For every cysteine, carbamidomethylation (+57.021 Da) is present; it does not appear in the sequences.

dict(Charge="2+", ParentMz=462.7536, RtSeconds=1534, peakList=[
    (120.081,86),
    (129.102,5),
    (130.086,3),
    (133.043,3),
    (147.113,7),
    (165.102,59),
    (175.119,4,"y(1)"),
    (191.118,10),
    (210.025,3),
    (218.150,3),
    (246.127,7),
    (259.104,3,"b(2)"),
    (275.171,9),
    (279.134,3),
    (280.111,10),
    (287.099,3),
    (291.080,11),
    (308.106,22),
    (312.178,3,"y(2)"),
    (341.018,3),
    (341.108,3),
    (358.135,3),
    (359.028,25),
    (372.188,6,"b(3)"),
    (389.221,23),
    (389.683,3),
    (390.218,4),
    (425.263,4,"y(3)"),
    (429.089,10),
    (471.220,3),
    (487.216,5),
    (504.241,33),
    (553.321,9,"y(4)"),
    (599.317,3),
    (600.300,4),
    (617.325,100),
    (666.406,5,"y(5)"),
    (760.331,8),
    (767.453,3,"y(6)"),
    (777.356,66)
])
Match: [Carbamyl]-NTLQLHR
Probability: 0.35
Next best: none found
Observed mass: 923.493 Da

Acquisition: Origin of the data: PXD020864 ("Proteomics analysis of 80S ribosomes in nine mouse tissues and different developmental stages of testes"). Taxon: Mus musculus. Sample conditions: material: kidney; time: adult; extract: 80S ribosome (monosome) proteins. Digestion protease: trypsin. Mass spectrometer: Orbitrap Fusion Lumos. Fragmentation method: HCD.